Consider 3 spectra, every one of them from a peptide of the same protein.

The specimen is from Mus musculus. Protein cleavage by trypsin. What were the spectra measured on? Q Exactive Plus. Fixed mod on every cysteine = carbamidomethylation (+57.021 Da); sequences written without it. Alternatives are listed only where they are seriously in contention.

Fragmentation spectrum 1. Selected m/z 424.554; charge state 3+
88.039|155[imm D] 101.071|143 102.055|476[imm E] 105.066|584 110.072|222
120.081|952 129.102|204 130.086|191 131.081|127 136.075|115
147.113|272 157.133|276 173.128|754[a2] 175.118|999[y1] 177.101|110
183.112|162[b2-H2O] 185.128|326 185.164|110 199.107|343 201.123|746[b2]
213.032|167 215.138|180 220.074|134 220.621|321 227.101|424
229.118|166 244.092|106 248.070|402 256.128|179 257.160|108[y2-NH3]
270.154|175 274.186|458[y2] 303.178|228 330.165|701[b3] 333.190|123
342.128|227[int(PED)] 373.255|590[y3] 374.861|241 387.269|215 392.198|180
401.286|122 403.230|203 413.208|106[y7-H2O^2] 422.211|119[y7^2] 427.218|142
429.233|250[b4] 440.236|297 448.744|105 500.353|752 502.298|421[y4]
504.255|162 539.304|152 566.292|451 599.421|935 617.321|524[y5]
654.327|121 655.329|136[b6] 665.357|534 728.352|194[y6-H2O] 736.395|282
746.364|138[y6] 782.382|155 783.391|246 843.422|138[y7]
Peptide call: TVEVPEDEVVR
Estimated probability: 99%
Likely co-fragmented peptide: LAVYIDR, 2+, precursor 425.25. Ions: 185.128 (b2), 403.230 (y3), 566.292 (y4), 665.357 (y5), 736.395 (y6)

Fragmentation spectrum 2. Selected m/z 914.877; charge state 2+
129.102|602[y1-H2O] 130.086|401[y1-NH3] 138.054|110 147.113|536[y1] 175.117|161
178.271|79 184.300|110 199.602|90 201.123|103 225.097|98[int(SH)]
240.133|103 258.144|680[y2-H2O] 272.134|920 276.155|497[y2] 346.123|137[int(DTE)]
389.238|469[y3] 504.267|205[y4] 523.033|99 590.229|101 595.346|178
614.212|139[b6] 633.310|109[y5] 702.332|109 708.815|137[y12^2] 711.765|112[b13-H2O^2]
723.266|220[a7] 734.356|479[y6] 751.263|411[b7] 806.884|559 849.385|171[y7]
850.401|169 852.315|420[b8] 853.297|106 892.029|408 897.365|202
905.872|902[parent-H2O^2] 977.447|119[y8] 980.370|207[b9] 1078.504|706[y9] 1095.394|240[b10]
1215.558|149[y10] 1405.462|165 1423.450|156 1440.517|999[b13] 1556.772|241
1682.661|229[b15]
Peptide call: [Gln->pyro-Glu]-QGEDNSHTQDTEDLEK
Estimated probability: 99%

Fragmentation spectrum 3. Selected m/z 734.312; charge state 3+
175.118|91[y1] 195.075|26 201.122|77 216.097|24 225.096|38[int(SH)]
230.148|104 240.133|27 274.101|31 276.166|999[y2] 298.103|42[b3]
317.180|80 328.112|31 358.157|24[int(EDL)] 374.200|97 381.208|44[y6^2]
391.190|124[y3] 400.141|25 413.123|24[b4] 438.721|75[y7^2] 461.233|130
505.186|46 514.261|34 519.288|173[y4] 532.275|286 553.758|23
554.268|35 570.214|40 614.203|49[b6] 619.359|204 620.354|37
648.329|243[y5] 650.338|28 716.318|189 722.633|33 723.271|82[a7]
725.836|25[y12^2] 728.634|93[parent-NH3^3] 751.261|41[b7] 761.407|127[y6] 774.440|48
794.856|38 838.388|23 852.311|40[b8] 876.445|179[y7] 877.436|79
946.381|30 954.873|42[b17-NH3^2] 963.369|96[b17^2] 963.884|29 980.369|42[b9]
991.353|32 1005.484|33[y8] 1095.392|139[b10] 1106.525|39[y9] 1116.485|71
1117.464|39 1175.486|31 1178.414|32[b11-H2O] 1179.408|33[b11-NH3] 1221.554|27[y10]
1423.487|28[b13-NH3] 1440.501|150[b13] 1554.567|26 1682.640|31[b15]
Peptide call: [Gln->pyro-Glu]-QGEDNSHTQDTEDLEKDTR
Estimated probability: 99%

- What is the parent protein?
  Protein LYRIC (Mtdh, Q80WJ7).

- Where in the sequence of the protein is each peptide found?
  TVEVPEDEVVR (131-141), QGEDNSHTQDTEDLEK (449-464), QGEDNSHTQDTEDLEKDTR (449-467).

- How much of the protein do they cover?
  A total of 30 of 579 residues (5%).